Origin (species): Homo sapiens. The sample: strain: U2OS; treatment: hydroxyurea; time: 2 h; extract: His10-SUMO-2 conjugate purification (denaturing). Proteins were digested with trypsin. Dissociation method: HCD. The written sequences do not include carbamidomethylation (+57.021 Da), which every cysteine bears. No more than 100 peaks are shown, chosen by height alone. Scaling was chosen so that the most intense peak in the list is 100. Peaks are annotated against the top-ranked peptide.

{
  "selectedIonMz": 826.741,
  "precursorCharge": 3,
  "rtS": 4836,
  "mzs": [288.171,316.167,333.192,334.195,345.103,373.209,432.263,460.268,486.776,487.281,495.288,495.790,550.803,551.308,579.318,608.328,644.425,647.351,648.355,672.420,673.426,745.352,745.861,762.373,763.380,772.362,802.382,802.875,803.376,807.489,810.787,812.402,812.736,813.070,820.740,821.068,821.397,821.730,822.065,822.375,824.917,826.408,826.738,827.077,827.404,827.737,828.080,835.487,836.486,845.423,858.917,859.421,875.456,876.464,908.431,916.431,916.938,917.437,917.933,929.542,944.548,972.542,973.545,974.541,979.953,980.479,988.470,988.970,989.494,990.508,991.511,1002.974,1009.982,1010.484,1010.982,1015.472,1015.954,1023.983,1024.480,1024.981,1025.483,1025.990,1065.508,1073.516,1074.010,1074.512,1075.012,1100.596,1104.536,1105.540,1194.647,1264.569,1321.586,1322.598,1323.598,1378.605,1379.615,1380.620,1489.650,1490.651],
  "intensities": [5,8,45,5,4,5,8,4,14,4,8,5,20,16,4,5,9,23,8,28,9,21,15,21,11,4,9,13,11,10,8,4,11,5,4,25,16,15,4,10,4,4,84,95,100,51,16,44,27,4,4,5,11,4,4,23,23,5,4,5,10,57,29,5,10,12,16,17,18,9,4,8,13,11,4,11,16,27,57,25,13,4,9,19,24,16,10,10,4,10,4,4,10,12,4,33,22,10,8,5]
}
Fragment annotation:
- 333.192: y2 +WK
- 432.263: y3 +V
- 647.351: y6 +SGA
- 762.373: y7 +D
- 875.456: y8 +I
- 989.494: y9 +N
- 1104.536: y10 +D
- 1264.569: y11 +C
- 1321.586: y12 +G
- 1378.605: y13 +G
- 822.375: y15^2+ +HQ
- 1009.982: y18^2+ +LVY
- 460.268: b3 +(+43.01)-LFR
- 672.420: b5 +LV
- 835.487: b6 +Y
- 972.542: b7 +H
- 486.776: b7^2+
- 1100.596: b8 +Q
- 550.803: b8^2+
- 579.318: b9^2+ +G
- 745.352: b12^2+ +GCD
- 802.382: b13^2+ +N
- 858.917: b14^2+ +I
- 916.431: b15^2+ +D
- 988.470: b17^2+ +SG
- 1023.983: b18^2+ +A
- 1073.516: b19^2+ +V
- 316.167: y2-17
- 1489.650: y14-17
- 979.953: b17-17^2+
- 1015.472: b18-17^2+
- 644.425: a5
- 807.489: a6
- 944.548: a7
- 820.740: precursor-18^3+
- 821.068: precursor-17^3+
- 826.738: precursor^3+
- 334.195: y2 iso1
- 487.281: b7^2+ iso1
- 551.308: b8^2+ iso1
- 648.355: y6 iso1
- 673.426: b5 iso1
- 745.861: b12^2+ iso1
- 763.380: y7 iso1
- 821.397: precursor-17^3+ iso1
- 821.730: precursor-17^3+ iso2
- 822.065: precursor-17^3+ iso3
- 827.077: precursor^3+ iso1
- 827.404: precursor^3+ iso2
- 827.737: precursor^3+ iso3
- 836.486: b6 iso1
- 859.421: b14^2+ iso1
- 876.464: y8 iso1
- 916.938: b15^2+ iso1
- 917.437: b15^2+ iso2
- 917.933: b15^2+ iso3
- 973.545: b7 iso1
- 974.541: b7 iso2
- 988.970: b17^2+ iso1
- 1010.484: y18^2+ iso1
- 1010.982: y18^2+ iso2
- 1024.480: b18^2+ iso1
- 1024.981: b18^2+ iso2
- 1025.483: b18^2+ iso3
- 1074.010: b19^2+ iso1
- 1074.512: b19^2+ iso2
- 1075.012: b19^2+ iso3
- 1322.598: y12 iso1
- 1323.598: y12 iso2
- 1379.615: y13 iso1
- 1380.620: y13 iso2
- 1490.651: y14-17 iso1
Candidate peptides:
1) (+43.01)-LFRLVYHQGGCDNIDSGAVWK (99%)
Modifications: carbamylation on the N-terminus; Intensity explained: 87%; Backbone bonds with an ion: 15 of 20; Protein: AT-rich interactive domain-containing protein 4A (ARID4A, P29374); Protein positions: 346-366; Order not fixed by the main ion series: L1-R3, L4-V5, S16-G17, W20-K21